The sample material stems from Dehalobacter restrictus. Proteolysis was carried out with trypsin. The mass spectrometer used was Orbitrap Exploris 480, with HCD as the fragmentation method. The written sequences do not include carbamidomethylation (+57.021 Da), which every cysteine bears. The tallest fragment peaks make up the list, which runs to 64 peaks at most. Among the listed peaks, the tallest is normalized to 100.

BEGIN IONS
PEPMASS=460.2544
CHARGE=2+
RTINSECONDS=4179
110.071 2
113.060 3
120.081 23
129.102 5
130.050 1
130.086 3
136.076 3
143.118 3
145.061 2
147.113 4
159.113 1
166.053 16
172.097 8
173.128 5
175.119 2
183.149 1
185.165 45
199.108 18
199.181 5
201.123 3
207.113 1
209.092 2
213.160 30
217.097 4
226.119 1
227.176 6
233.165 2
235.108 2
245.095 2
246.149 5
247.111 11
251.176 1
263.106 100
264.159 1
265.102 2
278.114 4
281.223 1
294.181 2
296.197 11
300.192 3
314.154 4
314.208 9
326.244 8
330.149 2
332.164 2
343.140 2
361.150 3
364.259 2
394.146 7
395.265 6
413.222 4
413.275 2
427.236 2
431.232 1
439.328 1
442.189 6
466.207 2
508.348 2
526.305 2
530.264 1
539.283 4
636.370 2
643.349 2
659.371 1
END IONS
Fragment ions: 166.053: y_1 +M[Oxidation], 263.106: y_2 +P, 394.146: y_3 +M, 213.160: b_2 +IV, 326.244: b_3 +I, 439.328: b_4 +L, 199.108: y_2-64, 245.095: y_2-18, 330.149: y_3-64, 530.264: y_5-64, 643.349: y_6-64, 508.348: b_5-18, 185.165: a_2, 173.128: internal-LS-28, 199.181: internal-IL-28, 201.123: internal-LS, 227.176: internal-IL, 296.197: internal-ILS-18, 314.154: internal-LSM-18, 314.208: internal-ILS, 332.164: internal-LSM, 413.275: internal-VILS
Likeliest peptide: IVILSMPM[Oxidation] (prob. 0.99)
Molecular formula: C41H74N8O11S2 | Monoisotopic mass: 918.4918 Da | Bond coverage: 6 of 7 | From protein: AMMECR1 domain-containing protein (Q6EXA5) | Position in protein: 131-138 | Peptide ends: one end was not made by the enzyme | Order not shown by the fragments: I1-V2